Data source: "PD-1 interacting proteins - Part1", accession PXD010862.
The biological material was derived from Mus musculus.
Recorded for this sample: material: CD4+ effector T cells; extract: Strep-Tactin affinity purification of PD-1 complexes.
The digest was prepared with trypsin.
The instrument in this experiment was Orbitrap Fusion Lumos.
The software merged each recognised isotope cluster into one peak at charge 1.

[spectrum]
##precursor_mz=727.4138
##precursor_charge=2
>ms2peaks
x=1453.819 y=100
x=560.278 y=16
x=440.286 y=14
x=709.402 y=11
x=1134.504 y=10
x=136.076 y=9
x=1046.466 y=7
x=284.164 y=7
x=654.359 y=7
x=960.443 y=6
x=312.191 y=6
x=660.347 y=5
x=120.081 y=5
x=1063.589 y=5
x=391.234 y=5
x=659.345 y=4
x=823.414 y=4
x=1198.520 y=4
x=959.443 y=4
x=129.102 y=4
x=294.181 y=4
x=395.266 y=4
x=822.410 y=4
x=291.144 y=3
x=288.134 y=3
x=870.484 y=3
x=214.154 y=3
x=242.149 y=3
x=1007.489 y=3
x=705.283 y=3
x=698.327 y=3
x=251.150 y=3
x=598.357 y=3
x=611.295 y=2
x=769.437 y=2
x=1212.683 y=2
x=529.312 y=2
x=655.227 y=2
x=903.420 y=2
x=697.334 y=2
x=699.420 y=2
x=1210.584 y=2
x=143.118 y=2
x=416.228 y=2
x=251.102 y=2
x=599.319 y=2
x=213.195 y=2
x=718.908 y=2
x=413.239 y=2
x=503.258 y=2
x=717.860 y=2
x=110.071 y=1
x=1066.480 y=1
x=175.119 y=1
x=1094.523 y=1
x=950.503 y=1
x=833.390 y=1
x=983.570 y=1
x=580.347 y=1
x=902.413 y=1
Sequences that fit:
- (cam)-LATQLTGPVMPIR | tentative
Measured neutral mass: 1452.813 Da
What each peak is: a1 at 143.118, y1 at 175.119, a2 at 214.154, b2 at 242.149, y7 at 769.437, y8 at 870.484, y9 at 983.570, y11 at 1212.683, parent at 1453.819